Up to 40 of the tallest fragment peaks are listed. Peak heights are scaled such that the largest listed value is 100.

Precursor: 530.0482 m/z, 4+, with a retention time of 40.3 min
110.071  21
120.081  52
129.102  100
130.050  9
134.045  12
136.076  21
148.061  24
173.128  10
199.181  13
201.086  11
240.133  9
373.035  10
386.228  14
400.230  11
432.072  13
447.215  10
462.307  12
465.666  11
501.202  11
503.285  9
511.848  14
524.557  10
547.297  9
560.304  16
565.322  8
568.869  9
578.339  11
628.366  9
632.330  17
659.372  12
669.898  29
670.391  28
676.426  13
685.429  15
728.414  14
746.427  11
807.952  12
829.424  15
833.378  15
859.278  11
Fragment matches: 120.081 = imm F; 130.050 = y1-H2O+; 148.061 = y1+; 462.307 = b8++; 503.285 = y4+; 511.848 = b9++; 568.869 = b11++; 632.330 = y5+; 669.898 = b13++; 807.952 = b15++
Possible identities:
* RQKIKIGVVGGSDFEKVQE | strong, 90%
Intensity explained: 28% | Bonds covered: 7 of 18 | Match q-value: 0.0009 | From protein: Phosphomannomutase 2 (PMM2, O15305) | Protein's organism: Homo sapiens | Precursor neutral mass: 2116.164 Da

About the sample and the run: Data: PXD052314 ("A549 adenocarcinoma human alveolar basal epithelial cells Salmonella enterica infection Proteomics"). The study covers Escherichia coli and Homo sapiens. The sample: strain: A549; material: cells. The samples were not digested with a protease. Acquisition details: instrument Orbitrap Exploris 480, fragmentation HCD.